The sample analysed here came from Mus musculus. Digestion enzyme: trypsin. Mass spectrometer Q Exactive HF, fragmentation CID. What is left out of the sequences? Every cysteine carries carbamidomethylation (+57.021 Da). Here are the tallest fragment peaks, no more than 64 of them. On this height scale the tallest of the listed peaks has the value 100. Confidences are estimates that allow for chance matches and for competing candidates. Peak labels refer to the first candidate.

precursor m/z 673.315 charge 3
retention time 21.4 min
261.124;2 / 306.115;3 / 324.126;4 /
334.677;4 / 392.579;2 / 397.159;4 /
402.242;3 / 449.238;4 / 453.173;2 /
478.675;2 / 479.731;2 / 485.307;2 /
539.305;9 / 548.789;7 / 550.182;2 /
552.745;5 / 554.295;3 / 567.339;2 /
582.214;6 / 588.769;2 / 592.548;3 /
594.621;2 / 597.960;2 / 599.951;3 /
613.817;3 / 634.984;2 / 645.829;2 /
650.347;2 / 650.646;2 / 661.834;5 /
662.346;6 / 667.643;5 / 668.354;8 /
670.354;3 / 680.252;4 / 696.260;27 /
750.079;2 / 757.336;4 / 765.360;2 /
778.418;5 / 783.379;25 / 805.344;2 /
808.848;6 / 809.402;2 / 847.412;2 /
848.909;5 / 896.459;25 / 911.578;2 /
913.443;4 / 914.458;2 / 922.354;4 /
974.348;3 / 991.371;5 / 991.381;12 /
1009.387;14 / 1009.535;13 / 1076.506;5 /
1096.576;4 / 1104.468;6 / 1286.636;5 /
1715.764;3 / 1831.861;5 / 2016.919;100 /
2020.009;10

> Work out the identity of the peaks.
b3-H2O = 306.115, b3 = 324.126, y5++ = 334.677, b7++ = 397.159, y3 = 402.242, b4 = 453.173, y4 = 539.305, y9++ = 548.789, b5 = 582.214, y11++ = 661.834, precursor-NH3+++ = 667.643, y5 = 668.354, b6 = 696.260, y6-H2O = 765.360, y6 = 783.379, b14++ = 808.848, y7 = 896.459, b8 = 922.354, b9-H2O = 991.371, b9 = 1009.387, y8 = 1009.535, y9 = 1096.576, b10-H2O = 1104.468, b15 = 1715.764, y15 = 1831.861

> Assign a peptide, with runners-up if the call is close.
DAHEENPESILDEHVQR
Chance of being right: 99%
Lower-ranked matches: nothing close

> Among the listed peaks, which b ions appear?
b3, b4, b5, b6, b7, b8, b9, b14 and b15.

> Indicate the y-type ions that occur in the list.
y3, y4, y5, y6, y7, y8, y9, y11 and y15.